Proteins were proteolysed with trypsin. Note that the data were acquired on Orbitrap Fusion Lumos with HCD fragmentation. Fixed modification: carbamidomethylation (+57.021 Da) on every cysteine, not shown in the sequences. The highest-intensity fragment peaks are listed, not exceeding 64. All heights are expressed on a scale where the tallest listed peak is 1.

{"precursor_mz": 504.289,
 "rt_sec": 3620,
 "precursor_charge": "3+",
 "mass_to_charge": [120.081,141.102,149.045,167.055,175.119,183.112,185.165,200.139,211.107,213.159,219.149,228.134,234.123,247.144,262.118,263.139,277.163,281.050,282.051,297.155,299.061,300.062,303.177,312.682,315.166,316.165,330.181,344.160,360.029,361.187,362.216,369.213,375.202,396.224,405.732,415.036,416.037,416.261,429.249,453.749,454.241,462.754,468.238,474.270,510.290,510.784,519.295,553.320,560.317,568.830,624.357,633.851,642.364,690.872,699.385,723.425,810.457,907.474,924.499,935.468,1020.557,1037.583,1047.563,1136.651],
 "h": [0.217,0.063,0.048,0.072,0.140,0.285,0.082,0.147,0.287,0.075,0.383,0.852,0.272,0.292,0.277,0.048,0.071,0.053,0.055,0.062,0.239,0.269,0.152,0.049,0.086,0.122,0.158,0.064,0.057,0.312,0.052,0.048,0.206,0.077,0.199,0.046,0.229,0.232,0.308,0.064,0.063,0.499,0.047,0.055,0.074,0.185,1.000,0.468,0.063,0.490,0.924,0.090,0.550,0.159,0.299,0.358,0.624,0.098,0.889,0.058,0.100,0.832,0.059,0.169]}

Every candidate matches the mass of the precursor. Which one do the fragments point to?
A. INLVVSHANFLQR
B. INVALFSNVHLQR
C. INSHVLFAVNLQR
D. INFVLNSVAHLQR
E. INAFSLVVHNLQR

Option: D; peptide: INFVLNSVAHLQR. b and y ion matches: 6 for A, 8 for B, 7 for C, 22 for D and 6 for E.

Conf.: 0.99
Matched peaks: 120.081: imm(F) | 175.119: y1 | 185.165: VL-CO internal | 200.139: a2 | 211.107: b2-NH3 | 213.159: VL internal | 219.149: FV-CO internal | 228.134: b2 | 234.123: NF-CO internal | 247.144: FV internal | 262.118: NF internal | 277.163: y4++ | 297.155: LNS-H2O internal | 303.177: y2 | 312.682: y5++ | 315.166: LNS internal | 361.187: NFV internal | 362.216: y6++ | 375.202: b3 | 405.732: y7++ | 416.261: y3 | 453.749: y8-H2O++ | 454.241: y8-NH3++ | 462.754: y8++ | 474.270: b4 | 510.290: y9-H2O++ | 510.784: y9-NH3++ | 519.295: y9++ | 553.320: y4 | 560.317: y10-NH3++ | 568.830: y10++ | 624.357: y5 | 633.851: y11-NH3++ | 642.364: y11++ | 690.872: y12-NH3++ | 699.385: y12++ | 723.425: y6 | 810.457: y7 | 907.474: y8-NH3 | 924.499: y8 | 1020.557: y9-NH3 | 1037.583: y9 | 1136.651: y10